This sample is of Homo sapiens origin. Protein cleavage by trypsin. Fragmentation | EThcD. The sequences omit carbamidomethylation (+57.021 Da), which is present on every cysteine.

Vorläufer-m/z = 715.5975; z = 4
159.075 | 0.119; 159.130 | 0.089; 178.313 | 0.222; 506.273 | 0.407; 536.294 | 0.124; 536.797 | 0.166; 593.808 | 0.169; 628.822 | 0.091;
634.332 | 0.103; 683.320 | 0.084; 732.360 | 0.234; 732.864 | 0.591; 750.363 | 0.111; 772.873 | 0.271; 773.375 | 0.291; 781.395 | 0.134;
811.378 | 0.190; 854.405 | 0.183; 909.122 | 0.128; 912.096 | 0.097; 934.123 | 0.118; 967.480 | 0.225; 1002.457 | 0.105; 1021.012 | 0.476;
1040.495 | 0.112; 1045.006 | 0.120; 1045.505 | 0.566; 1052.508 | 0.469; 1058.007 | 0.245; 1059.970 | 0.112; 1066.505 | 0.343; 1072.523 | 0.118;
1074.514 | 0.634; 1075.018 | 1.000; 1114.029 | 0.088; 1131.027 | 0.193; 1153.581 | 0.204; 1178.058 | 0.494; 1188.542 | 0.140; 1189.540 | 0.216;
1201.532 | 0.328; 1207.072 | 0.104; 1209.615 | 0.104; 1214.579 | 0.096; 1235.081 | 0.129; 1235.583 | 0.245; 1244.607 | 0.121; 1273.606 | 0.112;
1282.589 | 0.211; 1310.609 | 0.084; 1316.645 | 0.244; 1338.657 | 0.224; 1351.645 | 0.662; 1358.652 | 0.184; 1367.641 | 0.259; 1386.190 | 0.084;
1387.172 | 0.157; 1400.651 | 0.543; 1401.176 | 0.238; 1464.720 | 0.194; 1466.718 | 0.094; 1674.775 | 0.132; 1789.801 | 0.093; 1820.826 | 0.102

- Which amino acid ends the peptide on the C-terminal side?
  R = arginine.

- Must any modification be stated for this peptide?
  The answer is no.

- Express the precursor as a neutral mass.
  It comes to 2858.361 Da, via (m/z − 1.00728) × 4.

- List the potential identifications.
  AGFVGGQFWSVYTPCDTQNKDAVRR
Probability: 99%

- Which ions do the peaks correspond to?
  - c24^2, 1351.645
- z19^2, 1178.058
- c6, 506.273
- z13^2 iso1, 773.375
- z13^2, 772.873
- z21^2 iso1, 1235.583
- c12, 1316.645
- c9, 967.480
- b12-NH3, 1282.589
- c11, 1153.581
- c20^2, 1131.027
- z14^2, 854.405
- z10^2, 593.808
- z9^2 iso1, 536.797
- c21^2, 1188.542
- c8, 781.395
- c15, 1674.775
- z21^2, 1235.081
- z9^2, 536.294
- z17^2, 1040.495
- c7, 634.332
- y20^2, 1214.579
- c16, 1789.801
- z18^2, 1114.029

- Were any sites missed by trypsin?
  The number of missed sites is 2: after K20 and R24.

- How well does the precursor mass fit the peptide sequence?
  Calculation gives m/z 715.5962, hence an error of +1.8 ppm.

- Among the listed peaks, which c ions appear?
  c6, c7, c8, c9, c11, c12, c15, c16, c20, c21 and c24.